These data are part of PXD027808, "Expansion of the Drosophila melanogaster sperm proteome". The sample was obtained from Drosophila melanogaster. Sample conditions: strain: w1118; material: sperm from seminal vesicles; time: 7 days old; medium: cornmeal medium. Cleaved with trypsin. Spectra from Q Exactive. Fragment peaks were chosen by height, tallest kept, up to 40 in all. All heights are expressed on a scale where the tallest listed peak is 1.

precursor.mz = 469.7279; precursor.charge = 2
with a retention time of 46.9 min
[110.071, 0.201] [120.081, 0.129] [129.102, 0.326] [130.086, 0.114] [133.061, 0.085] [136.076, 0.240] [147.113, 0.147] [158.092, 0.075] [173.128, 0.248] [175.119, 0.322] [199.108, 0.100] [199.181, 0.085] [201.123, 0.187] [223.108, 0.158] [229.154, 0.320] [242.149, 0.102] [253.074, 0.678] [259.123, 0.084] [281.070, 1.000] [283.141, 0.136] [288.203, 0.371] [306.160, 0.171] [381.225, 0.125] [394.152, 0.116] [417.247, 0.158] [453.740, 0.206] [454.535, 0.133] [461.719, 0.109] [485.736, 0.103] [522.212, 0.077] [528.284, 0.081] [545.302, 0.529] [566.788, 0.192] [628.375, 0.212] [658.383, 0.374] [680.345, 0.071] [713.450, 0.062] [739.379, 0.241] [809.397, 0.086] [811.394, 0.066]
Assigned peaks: y1 +R at 175.119, y2 +L at 288.203, y3 +E at 417.247, y4 +Q at 545.302, y5 +L at 658.383, b2 +C[Pyro-carbamidomethyl]H at 281.070, b3 +L at 394.152, b4 +Q at 522.212, y1-NH3 at 158.092, a2 at 253.074, internal-LQ at 242.149, imm H at 110.071
Proposed peptides:
1. C[Pyro-carbamidomethyl]HLQELR, 75%
Precursor neutral mass: 937.441 Da